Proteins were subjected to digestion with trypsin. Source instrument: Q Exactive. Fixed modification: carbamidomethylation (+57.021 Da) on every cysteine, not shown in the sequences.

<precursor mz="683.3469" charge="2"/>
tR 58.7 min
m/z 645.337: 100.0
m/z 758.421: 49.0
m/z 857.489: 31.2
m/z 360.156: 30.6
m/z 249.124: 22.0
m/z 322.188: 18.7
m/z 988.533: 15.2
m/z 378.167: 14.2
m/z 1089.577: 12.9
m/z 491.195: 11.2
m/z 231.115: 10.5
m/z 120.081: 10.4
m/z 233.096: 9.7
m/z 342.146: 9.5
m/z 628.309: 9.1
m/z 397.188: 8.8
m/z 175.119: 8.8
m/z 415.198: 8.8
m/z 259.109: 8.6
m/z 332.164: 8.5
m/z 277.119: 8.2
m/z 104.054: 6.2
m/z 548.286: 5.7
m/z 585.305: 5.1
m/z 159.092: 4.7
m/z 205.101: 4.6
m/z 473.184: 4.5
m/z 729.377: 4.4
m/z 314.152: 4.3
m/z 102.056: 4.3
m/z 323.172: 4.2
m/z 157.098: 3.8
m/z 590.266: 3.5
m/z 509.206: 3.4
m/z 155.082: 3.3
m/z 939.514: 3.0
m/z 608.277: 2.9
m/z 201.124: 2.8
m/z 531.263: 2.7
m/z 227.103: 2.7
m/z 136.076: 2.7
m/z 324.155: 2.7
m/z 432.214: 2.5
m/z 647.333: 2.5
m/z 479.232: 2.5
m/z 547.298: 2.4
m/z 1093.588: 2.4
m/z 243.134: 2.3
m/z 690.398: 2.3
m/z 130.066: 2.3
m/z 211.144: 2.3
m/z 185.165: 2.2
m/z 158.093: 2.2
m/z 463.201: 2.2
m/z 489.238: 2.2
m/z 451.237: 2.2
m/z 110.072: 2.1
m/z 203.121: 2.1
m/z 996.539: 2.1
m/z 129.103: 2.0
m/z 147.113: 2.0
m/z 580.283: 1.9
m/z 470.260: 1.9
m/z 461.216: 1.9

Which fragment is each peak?
y1 +R = 175.119; y2 +F = 322.188; y4 +PE = 548.286; y5 +P = 645.337; y5++ = 323.172; y6 +L = 758.421; y7 +V = 857.489; y8 +M = 988.533; y9 +T = 1089.577; b2 +EF = 277.119; b3 +T = 378.167; b4 +M = 509.206; b5 +V = 608.277; y1-NH3 = 158.093; y4-NH3 = 531.263; y5-NH3 = 628.309; b2-H2O = 259.109; b3-H2O = 360.156; b4-H2O = 491.195; b5-H2O = 590.266; a1 = 102.056; a2 = 249.124; a5 = 580.283; MV-CO internal = 203.121; TM-CO internal = 205.101; LP internal = 211.144; PE internal = 227.103; MV internal = 231.115; TM internal = 233.096; TMV-H2O internal = 314.152; PPE internal = 324.155; TMV internal = 332.164; FTMV internal = 479.232; M immonium = 104.054; F immonium = 120.081

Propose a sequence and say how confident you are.
EFTMVLPPEFR
How sure: 99%